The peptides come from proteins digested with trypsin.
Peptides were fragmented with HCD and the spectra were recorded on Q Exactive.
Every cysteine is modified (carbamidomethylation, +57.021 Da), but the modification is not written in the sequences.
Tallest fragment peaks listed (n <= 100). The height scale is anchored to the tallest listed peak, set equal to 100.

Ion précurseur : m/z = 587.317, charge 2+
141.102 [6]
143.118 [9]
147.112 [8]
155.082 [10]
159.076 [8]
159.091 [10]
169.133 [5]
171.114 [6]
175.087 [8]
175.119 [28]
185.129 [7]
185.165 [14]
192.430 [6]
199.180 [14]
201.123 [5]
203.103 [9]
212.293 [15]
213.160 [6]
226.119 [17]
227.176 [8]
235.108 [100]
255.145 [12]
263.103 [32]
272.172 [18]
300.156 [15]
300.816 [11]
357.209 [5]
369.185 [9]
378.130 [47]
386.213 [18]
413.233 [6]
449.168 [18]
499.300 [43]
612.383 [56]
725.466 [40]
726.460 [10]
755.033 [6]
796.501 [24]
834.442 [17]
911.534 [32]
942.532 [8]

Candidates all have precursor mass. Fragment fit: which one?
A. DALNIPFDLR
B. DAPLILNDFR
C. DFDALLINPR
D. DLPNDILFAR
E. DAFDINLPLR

It is C, DFDALLINPR.

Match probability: 0.99
Peak assignments: 235.108 is a2, 612.383 is y5, 378.130 is b3, 499.300 is y4, 725.466 is y6, 911.534 is y8, 263.103 is b2, 175.119 is y1, 796.501 is y7, 449.168 is b4, 272.172 is y2, 386.213 is y3, 300.156 is int(DAL), 199.180 is int(LL-CO), 255.145 is y2-NH3, 369.185 is y3-NH3, 227.176 is int(LL), 185.129 is int(AL)